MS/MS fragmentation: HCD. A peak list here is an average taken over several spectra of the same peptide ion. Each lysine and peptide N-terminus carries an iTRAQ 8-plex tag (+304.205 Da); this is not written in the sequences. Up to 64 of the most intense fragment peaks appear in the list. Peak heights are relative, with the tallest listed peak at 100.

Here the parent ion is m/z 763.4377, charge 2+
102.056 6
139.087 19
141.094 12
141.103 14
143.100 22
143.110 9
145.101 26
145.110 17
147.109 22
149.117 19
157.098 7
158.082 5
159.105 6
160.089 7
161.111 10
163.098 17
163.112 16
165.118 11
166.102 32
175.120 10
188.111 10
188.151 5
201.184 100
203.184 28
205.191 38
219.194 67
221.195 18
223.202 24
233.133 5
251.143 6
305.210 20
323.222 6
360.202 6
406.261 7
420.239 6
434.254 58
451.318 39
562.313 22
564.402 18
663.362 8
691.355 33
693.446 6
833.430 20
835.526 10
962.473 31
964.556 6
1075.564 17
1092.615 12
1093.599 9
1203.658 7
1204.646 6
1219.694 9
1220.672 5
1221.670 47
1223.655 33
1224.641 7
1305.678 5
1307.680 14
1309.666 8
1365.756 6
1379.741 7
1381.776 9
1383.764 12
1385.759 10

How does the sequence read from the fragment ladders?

At charge 2+, a precursor m/z of 763.4377 gives a neutral mass of 1524.861 Da.

y ions read from the C-terminal end; the starting point is water plus a proton (19.018):
y1 451.318: +432.300 = K(+304.21)
y2 564.402: +113.084 = L/I
y3 693.446: +129.044 = E
y5 835.526: +142.080 = a mass that would fit A + A
y6 964.556: +129.030 = E
y7 1092.615: +128.059 = Q
From the last y ion to the intact peptide (MH+): 433.25 = E with the terminal +304.21

The b-ion series, read from the N-terminus, with a start of 1.007 (one proton):
b1 434.254: +433.247 = E with the terminal +304.21
b2 562.313: +128.059 = Q
b3 691.355: +129.042 = E
b5 833.430: +142.075 = a mass that would fit A + A
b6 962.473: +129.043 = E
b7 1075.564: +113.091 = L/I
From the last b ion to the whole peptide (MH+ - H2O): 432.29 = K(+304.21)

These singly charged ions give only part of the sequence: EQE(142.075 Da)ELK. Leu and Ile weigh the same, so both are written L.

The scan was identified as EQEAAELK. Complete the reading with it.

The gap of 142.075 is AA, calculated 142.074.
Calculated mass 1524.861 Da; observed 1524.861 Da.

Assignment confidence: 99%
Annotation: 102.06 [immonium E] | 305.21 [cleaved tag] | 406.26 [a(1)] | 434.25 [b(1)] | 451.32 [y(1)] | 562.31 [b(2)] | 564.40 [y(2)] | 663.36 [a(3)] | 691.36 [b(3)] | 693.45 [y(3)] | 833.43 [b(5)] | 835.53 [y(5)] | 962.47 [b(6)] | 964.56 [y(6)] | 1075.56 [b(7)] | 1092.62 [y(7)]